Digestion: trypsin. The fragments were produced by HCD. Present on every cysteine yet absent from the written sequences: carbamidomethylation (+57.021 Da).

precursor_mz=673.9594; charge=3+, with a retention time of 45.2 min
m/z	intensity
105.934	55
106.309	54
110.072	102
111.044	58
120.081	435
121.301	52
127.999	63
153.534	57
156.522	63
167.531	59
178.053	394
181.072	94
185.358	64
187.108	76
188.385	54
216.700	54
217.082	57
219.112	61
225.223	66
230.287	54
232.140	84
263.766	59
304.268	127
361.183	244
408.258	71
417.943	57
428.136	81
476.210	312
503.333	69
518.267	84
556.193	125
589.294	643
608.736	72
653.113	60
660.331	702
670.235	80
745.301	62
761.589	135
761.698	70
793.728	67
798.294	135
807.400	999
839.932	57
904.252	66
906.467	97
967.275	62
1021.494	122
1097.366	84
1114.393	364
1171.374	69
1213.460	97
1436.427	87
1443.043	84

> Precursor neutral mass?
Neutral mass: 2018.856 Da; formula: (m/z − 1.00728) × 3.

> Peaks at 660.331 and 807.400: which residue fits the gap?
With a residue mass of 147.068, phenylalanine (F) matches the gap of 147.069.

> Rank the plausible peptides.
[+43.0058]-HSCQNQNSDVFALDEGR (confident, 99%)

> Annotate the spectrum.
| m/z | ion |
|---|---|
| 110.072 | imm H |
| 120.081 | imm F |
| 181.072 | b1 |
| 219.112 | internal FA |
| 232.140 | y2 |
| 361.183 | y3 |
| 428.136 | b3 |
| 476.210 | y4 |
| 556.193 | b4 |
| 589.294 | y5 |
| 660.331 | y6 |
| 670.235 | b5 |
| 798.294 | b6 |
| 807.400 | y7 |
| 906.467 | y8 |
| 1021.494 | y9 |
| 1097.366 | b9-NH3 |
| 1114.393 | b9 |
| 1213.460 | b10 |